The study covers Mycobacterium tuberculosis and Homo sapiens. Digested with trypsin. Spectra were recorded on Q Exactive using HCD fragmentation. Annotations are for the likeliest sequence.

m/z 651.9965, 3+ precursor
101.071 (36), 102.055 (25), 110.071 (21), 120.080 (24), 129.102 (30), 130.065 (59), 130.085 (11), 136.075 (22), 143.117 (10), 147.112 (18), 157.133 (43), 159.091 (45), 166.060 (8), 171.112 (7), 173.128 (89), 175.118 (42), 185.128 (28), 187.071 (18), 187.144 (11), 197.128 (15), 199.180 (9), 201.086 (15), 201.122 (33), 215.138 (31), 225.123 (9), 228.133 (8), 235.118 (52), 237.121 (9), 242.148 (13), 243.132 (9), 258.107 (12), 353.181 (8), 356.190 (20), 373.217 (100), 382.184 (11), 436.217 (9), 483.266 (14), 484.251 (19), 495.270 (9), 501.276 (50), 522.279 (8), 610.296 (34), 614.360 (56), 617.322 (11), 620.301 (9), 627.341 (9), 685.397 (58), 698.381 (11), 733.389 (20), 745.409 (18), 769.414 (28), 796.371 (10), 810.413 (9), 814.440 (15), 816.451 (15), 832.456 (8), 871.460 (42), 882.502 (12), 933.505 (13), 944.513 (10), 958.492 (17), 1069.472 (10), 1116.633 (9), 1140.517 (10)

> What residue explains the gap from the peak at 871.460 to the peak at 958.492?
The two peaks differ by 87.032; this matches serine (S), residue mass 87.032.

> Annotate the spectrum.
- y1+, 175.118
- y3+, 373.217
- y4+, 501.276
- y5+, 614.360
- y6+, 685.397
- y7+, 814.440
- y8+, 871.460
- y9+, 958.492
- b2+, 201.122
- b7+, 810.413
- y3-NH3+, 356.190
- y4-H2O+, 483.266
- y4-NH3+, 484.251
- a2+, 173.128
- internal-AL-CO, 157.133
- internal-AL, 185.128
- internal-GE, 187.071
- internal-VP, 197.128
- internal-EA, 201.086
- internal-PH, 235.118
- internal-LQ, 242.148
- internal-GEA, 258.107
- internal-PHF, 382.184
- internal-PHFL, 495.270
- internal-PHFLD, 610.296
- internal-PHFLDW, 796.371
- Q immonium, 101.071
- E immonium, 102.055
- H immonium, 110.071
- F immonium, 120.080
- W immonium, 159.091

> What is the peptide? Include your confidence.
TVPHFLDWSGEALQPTR
Reliability: 0.99

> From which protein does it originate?
BPI fold-containing family B member 2 (BPIFB2, Q8N4F0, Homo sapiens), residues 52 to 68.

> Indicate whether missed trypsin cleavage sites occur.
None present.

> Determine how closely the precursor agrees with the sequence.
By calculation the m/z is 651.9988, which means an error of -3.5 ppm.

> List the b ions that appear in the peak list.
b2 and b7.